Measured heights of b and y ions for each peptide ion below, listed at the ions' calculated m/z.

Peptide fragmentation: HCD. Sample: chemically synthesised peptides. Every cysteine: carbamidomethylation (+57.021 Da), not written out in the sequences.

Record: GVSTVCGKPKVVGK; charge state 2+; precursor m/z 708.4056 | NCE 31
147.113;160 "y(1)+"
157.097;210 "b(2)+"
204.134;519 "y(2)+"
244.129;100 "b(3)+"
303.203;400 "y(3)+"
345.177;170 "b(4)+"
402.271;110 "y(4)+"
444.245;100 "b(5)+"
486.787;190 "y(9)++"
536.321;190 "y(10)++"
557.308;120 "b(11)++"
586.845;250 "y(11)++"
627.419;639 "y(6)+"
630.361;699 "y(12)++"
789.392;70 "b(8)+"
812.535;390 "y(8)+"
972.566;999 "y(9)+"
1014.540;80 "b(10)+"
1071.634;290 "y(10)+"
1113.609;210 "b(11)+"
1212.677;210 "b(12)+"
1259.714;170 "y(12)+"

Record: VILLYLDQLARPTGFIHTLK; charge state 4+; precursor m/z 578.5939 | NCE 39
147.113;340 "y(1)+"
213.160;999 "b(2)+"
260.197;190 "y(2)+"
326.244;250 "b(3)+"
361.245;290 "y(3)+"
498.303;170 "y(4)+"
620.862;100 "y(11)++"
677.404;150 "y(12)++"
741.433;270 "y(13)++"
798.946;480 "y(14)++"
855.489;370 "y(15)++"
937.020;270 "y(16)++"
993.562;90 "y(17)++"
1013.578;110 "y(9)+"

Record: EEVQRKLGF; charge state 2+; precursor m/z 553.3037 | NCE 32
166.086;297 "y(1)+"
223.108;432 "y(2)+"
259.092;648 "b(2)+"
336.192;81 "y(3)+"
358.161;54 "b(3)+"
374.727;108 "y(6)++"
424.261;999 "y(7)++"
442.253;648 "b(7)++"
464.287;135 "y(4)+"
470.764;675 "b(8)++"
488.782;405 "y(8)++"
620.388;351 "y(5)+"
642.321;108 "b(5)+"
748.446;756 "y(6)+"
770.416;540 "b(6)+"
847.515;864 "y(7)+"
883.500;135 "b(7)+"
940.521;108 "b(8)+"
976.557;108 "y(8)+"

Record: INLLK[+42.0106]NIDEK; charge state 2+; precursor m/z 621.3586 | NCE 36
147.113;80 "y(1)+"
228.134;999 "b(2)+"
276.155;190 "y(2)+"
341.218;270 "b(3)+"
391.182;200 "y(3)+"
394.711;10 "y(6)++"
451.253;30 "y(7)++"
454.302;20 "b(4)+"
504.266;130 "y(4)+"
507.795;10 "y(8)++"
618.309;290 "y(5)+"
624.408;30 "b(5)+"
788.415;420 "y(6)+"
901.499;280 "y(7)+"
1014.583;150 "y(8)+"
1128.626;80 "y(9)+"

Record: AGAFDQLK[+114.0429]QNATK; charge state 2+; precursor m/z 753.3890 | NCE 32
129.066;280 "b(2)+"
147.113;579 "y(1)+"
200.103;500 "b(3)+"
248.160;390 "y(2)+"
433.241;380 "y(4)+"
462.198;240 "b(5)+"
561.299;529 "y(5)+"
590.257;290 "b(6)+"
803.437;999 "y(6)+"
916.521;669 "y(7)+"
1044.580;330 "y(8)+"
1159.607;669 "y(9)+"

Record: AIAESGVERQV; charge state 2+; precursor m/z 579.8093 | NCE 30
118.086;20 "y(1)+"
185.128;759 "b(2)+"
246.145;30 "y(2)+"
256.166;340 "b(3)+"
385.208;100 "b(4)+"
387.709;50 "y(7)++"
402.246;130 "y(3)+"
452.230;20 "y(8)++"
457.241;20 "b(9)++"
472.240;40 "b(5)+"
487.749;50 "y(9)++"
521.270;10 "b(10)++"
529.262;30 "b(6)+"
531.289;250 "y(4)+"
544.291;10 "y(10)++"
630.357;120 "y(5)+"
687.378;460 "y(6)+"
757.373;40 "b(8)+"
774.410;849 "y(7)+"
903.453;430 "y(8)+"
913.474;50 "b(9)+"
974.490;999 "y(9)+"
1041.532;10 "b(10)+"